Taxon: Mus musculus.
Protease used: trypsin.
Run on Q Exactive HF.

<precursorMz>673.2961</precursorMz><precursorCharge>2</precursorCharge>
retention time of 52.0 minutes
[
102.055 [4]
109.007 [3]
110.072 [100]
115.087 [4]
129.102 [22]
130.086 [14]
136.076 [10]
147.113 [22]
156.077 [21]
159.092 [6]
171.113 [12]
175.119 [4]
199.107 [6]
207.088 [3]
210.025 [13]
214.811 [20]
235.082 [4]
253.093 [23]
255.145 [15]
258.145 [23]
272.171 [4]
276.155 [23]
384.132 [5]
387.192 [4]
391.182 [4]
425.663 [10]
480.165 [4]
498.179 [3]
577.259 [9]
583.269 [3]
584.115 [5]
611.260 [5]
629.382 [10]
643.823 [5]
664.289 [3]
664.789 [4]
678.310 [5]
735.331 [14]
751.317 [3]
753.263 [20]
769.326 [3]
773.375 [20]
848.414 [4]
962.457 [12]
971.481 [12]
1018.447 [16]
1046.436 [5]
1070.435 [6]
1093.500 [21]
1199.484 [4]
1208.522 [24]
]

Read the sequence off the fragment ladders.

The precursor is at m/z 673.2961, its charge is 2+, and its neutral mass is 1344.578 Da.

y ions, from the C-terminus, starting at water plus a proton (19.018):
y1 147.113: +128.095 = K
y2 276.155: +129.042 = E
y3 391.182: +115.027 = D
y4 577.259: +186.077 = W
y5 678.310: +101.051 = T
y6 735.331: +57.021 = G
y7 848.414: +113.083 = L/I
y8 962.457: +114.043 = N
y9 1093.500: +131.043 = M
y10 1208.522: +115.022 = maybe D
How far from the last y ion to MH+? 137.06 = H

Series: b; read from: N-terminus; start: a proton (1.007):
b2 253.093: +252.086 = a gap that fits D + H (order open)
b3 384.132: +131.039 = M
b4 498.179: +114.047 = N
b5 611.260: +113.081 = L/I
b7 769.326: +158.066 = a gap that fits A + S, or G + T (order open)
b9 1070.435: +301.109 = a gap that fits D + W (order open)
b10 1199.484: +129.049 = E
MH+ minus water minus the last b ion: 128.09 = K

So far the sequence reads H<gap 115.022>MNLGTWDEK, with masses in place of the unread parts. L stands for leucine or isoleucine, which have the same mass.

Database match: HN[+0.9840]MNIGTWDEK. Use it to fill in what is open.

Gap 115.022 -> N[+0.9840] (115.027)
The peptide's calculated mass is 1344.577 Da.

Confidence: 99%
Identified fragments:
110.07	imm. H
1208.52	y10
276.16	y2
253.09	b2
258.15	y2-H2O
147.11	y1
129.10	y1-H2O
1093.50	y9
735.33	y6
130.09	y1-NH3
962.46	y8
171.11	int IG
577.26	y4
159.09	imm. W
1070.44	b9
611.26	b5
678.31	y5
384.13	b3
664.79	precursor-H2O^2 iso1
848.41	y7
391.18	y3
480.17	b4-H2O
235.08	b2-H2O
102.06	imm. E
1199.48	b10
498.18	b4
769.33	b7
583.27	a5
664.29	precursor-H2O^2
751.32	b7-H2O